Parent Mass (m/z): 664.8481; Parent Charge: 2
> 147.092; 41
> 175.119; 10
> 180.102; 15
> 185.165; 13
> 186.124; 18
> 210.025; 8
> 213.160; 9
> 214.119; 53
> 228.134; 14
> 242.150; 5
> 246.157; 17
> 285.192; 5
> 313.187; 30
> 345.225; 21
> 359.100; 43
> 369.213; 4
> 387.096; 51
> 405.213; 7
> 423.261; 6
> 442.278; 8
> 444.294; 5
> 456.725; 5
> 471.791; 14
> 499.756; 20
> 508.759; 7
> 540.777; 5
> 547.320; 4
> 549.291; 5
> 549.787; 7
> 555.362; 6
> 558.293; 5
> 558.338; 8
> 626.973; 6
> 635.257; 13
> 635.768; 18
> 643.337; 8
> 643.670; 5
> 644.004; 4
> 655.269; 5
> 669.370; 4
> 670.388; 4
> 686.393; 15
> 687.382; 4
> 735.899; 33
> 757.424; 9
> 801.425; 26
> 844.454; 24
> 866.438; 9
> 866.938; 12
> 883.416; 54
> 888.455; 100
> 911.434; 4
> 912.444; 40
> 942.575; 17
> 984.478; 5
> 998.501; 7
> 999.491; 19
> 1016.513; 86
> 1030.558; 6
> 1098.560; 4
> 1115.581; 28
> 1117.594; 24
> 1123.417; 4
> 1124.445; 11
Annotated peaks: y1 175.119 | a2 186.124 | b2 214.119 | int. VQ 228.134 | y2 246.157 | a3 285.192 | b3 313.187 | y3 345.225 | y4 444.294 | y9-H2O++ 499.756 | y9++ 508.759 | y10-H2O++ 549.291 | y10-H2O++ M+1 549.787 | y10++ 558.293 | y5 558.338 | y6-NH3 669.370 | y6 686.393 | y7 801.425 | y8 888.455 | b9 984.478 | y9-H2O 998.501 | y9-NH3 999.491 | y9 1016.513 | y10-NH3 1098.560 | y10 1115.581
Rank 1: (carb)-AVVQSDQNVVAR 80%

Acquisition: This sample is of Dehalococcoides mccartyi CBDB1 origin. Sample details: strain: CBDB1; material: cells; medium: carbonate-buffered synthetic medium with acetate, hydrogen and 1,2,3-trichlorobenzene. The proteins underwent trypsin digestion.